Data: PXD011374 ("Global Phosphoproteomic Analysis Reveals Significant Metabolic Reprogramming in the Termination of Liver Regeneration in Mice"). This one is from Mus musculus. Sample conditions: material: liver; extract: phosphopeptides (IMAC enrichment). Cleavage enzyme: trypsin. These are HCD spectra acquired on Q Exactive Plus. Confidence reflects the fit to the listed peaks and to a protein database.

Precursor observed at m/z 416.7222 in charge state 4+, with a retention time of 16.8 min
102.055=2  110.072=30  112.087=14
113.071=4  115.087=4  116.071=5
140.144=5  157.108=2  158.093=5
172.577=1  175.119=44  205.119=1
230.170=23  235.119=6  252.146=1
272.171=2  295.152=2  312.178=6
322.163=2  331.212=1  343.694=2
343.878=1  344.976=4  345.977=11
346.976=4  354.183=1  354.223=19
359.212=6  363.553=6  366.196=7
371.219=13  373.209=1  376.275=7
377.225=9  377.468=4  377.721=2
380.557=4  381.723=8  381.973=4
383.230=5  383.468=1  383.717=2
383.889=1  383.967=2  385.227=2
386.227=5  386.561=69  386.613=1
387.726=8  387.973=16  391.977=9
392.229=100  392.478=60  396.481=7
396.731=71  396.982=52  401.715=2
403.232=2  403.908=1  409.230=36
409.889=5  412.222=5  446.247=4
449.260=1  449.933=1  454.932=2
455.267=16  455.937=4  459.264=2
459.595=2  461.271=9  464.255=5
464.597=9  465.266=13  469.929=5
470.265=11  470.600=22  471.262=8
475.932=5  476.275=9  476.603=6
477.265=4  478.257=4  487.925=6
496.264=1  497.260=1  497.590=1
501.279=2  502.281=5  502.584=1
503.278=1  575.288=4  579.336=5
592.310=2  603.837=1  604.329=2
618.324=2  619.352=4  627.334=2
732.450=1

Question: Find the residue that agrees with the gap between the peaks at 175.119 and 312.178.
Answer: Peak-to-peak difference 137.059; matches histidine (H), residue mass 137.059.

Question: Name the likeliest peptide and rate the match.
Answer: (tmt)-ESERK(tmt)S(ph)PHR (98%)

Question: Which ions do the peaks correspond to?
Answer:
- 102.055: E immonium
- 110.072: H immonium
- 112.087: R-17 immonium
- 157.108: y_1-18
- 158.093: y_1-17
- 175.119: y_1
- 205.119: y_3^2
- 230.170: tag ion
- 295.152: y_2-17
- 312.178: y_2
- 359.212: b_1
- 363.553: b_5^3
- 366.196: b_4^2
- 392.229: precursor-98^4
- 392.478: precursor-98^4 isotope
- 409.230: y_3
- 412.222: precursor-18^4
- 446.247: b_2
- 478.257: y_4-98
- 497.260: b_8^3
- 497.590: b_8^3 isotope
- 575.288: b_3
- 579.336: b_6-98^2

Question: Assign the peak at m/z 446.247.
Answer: m/z 446.247: b_2, the first 2 residues (ES), charge 1+.